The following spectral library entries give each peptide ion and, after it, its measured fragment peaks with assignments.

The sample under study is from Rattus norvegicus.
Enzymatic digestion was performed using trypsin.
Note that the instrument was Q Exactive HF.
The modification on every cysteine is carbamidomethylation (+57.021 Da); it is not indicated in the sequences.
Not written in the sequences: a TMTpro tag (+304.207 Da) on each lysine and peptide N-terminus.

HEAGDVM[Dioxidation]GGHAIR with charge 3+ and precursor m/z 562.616
```text
110.071 | 31 (immonium H)
110.705 | 9
112.287 | 8
122.768 | 8
158.964 | 21
161.423 | 9
173.092 | 8
175.119 | 22 (y1)
207.643 | 16
218.371 | 9
221.640 | 24 (b1^2)
227.341 | 20
232.286 | 8
238.708 | 9
272.164 | 14
298.678 | 9
305.215 | 10 (cleaved tag)
305.676 | 8 (y6^2)
323.226 | 10
359.240 | 11 (y3)
414.278 | 14 (a1)
436.723 | 10 (y8^2)
442.273 | 34 (b1)
495.473 | 9
543.787 | 11
571.317 | 62 (b2)
610.342 | 40 (y6)
773.373 | 56 (y7)
814.401 | 100 (b5)
872.439 | 26 (y8)
1044.485 | 13 (y10)
1244.568 | 16 (y12)
```
ID confidence: very likely